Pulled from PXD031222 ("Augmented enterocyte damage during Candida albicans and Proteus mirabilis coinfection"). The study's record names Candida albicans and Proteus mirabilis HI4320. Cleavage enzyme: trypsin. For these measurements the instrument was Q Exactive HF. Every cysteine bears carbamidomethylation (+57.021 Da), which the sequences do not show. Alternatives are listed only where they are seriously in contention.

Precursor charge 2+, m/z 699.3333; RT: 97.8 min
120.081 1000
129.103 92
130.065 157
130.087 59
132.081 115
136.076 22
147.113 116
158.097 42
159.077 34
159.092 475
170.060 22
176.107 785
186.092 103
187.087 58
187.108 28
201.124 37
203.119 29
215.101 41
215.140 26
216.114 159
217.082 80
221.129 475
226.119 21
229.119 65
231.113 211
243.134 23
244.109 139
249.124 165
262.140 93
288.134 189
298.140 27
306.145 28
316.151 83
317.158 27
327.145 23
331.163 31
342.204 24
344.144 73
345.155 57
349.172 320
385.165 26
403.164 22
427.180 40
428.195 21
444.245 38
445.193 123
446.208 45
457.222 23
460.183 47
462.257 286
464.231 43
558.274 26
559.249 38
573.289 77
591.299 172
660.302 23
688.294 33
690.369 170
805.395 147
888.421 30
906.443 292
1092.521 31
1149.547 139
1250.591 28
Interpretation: FTGWTDVELSDK
Certainty: confident
Mods: none; Formula: C63H92N14O22; Calculated monoisotopic mass: 1396.6511 Da; Precursor error: +0.7 ppm; Share of listed intensity explained: 77%; Bond coverage: 11 of 11; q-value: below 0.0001; From protein: 2,3-bisphosphoglycerate-dependent phosphoglycerate mutase (gpmA, B4EST0); Order taken from the database: none
What each peak is:
120.081 1000 "immonium F"
129.103 92 "y1-H2O"
130.065 157 "n/a"
130.087 59 "y1-NH3"
132.081 115 "n/a"
136.076 22 "n/a"
147.113 116 "y1"
158.097 42 "n/a"
159.077 34 "int. TG"
159.092 475 "immonium W"
170.060 22 "n/a"
176.107 785 "n/a"
186.092 103 "n/a"
187.087 58 "n/a"
187.108 28 "int. DV-CO"
201.124 37 "int. LS"
203.119 29 "n/a"
215.101 41 "int. DV"
215.140 26 "int. EL-CO"
216.114 159 "int. GW-CO"
217.082 80 "int. TD"
221.129 475 "a2"
226.119 21 "n/a"
229.119 65 "int. VE"
231.113 211 "b2-H2O"
243.134 23 "int. EL"
244.109 139 "int. GW"
249.124 165 "b2"
262.140 93 "y2"
288.134 189 "b3-H2O"
298.140 27 "int. TDV-H2O"
306.145 28 "b3"
316.151 83 "int. TDV"
317.158 27 "n/a"
327.145 23 "int. TGW-H2O"
331.163 31 "y3-H2O"
342.204 24 "int. VEL"
344.144 73 "int. DVE"
345.155 57 "int. TGW"
349.172 320 "y3"
385.165 26 "n/a"
403.164 22 "int. WTD"
427.180 40 "n/a"
428.195 21 "n/a"
444.245 38 "y4-H2O"
445.193 123 "int. TDVE"
446.208 45 "n/a"
457.222 23 "n/a"
460.183 47 "int. GWTD"
462.257 286 "y4"
464.231 43 "n/a"
558.274 26 "n/a"
559.249 38 "n/a"
573.289 77 "y5-H2O"
591.299 172 "y5"
660.302 23 "n/a"
688.294 33 "n/a"
690.369 170 "y6"
805.395 147 "y7"
888.421 30 "n/a"
906.443 292 "y8"
1092.521 31 "y9"
1149.547 139 "y10"
1250.591 28 "y11"